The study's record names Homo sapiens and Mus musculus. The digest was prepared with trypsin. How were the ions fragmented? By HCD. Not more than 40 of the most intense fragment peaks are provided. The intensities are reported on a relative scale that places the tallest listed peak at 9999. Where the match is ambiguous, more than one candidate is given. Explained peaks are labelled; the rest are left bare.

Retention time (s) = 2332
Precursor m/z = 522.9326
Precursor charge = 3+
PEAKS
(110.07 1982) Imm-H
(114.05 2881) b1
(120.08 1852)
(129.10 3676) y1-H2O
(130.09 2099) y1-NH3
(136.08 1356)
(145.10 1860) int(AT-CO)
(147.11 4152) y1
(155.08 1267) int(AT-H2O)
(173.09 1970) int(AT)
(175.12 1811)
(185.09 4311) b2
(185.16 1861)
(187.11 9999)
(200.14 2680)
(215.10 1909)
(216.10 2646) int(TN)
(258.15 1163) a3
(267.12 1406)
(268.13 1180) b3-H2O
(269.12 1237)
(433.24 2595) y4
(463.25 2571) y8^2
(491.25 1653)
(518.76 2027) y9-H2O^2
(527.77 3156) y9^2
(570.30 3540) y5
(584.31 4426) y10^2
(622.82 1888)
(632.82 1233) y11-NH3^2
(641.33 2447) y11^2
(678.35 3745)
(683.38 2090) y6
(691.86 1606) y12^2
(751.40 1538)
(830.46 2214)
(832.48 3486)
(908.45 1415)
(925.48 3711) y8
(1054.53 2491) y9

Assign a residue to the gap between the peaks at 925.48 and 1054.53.
Here the gap is 129.05, a match for glutamate (E) with its residue mass of 129.04.

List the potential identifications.
(ac)-AATNLENQLHSAQK (confidence 0.99)